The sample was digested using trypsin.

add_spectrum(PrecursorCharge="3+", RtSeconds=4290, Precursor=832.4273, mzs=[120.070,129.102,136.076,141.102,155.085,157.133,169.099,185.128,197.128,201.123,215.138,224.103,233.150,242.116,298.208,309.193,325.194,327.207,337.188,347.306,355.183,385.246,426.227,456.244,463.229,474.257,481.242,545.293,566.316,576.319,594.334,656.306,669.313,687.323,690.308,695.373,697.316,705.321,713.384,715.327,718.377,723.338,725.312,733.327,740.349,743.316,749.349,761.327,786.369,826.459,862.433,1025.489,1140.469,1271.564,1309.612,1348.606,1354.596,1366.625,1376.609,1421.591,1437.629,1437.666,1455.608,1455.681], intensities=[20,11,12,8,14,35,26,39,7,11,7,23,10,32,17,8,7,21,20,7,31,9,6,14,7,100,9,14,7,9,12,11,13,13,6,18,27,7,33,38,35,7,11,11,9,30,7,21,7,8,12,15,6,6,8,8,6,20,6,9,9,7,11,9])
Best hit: AIISGSADFYSNTGALTLPAAPGSLT
Match probability: 90%
Runners-up: none
Modifications: none; Calculated monoisotopic mass: 2494.2591 Da; Error: +0.4 ppm; Matched intensity: 45%; Peptide ends: one end was not made by the enzyme; Residues whose order the peaks leave open: A1-I2, I3-S4, G5-F9, S11-A15, L16-T17, P19-A20, P22-S24, L25-T26
Fragment ions: y5 at 474.257 | b2 at 185.128 | a2 at 157.133 | y8 at 713.384 | internal PGS at 242.116 | internal PGS-H2O at 224.103 | b14-H2O at 1366.625 | internal PAAP at 337.188 | y8-H2O at 695.373 | b10 at 1025.489 | y6 at 545.293 | y5-H2O at 456.244 | b9 at 862.433 | Imm-Y at 136.076 | y2 at 233.150 | b4 at 385.246 | internal PAAPGS at 481.242 | b15 at 1455.681 | y9 at 826.459 | b13-H2O at 1309.612 | y2-H2O at 215.138 | b15-H2O at 1437.666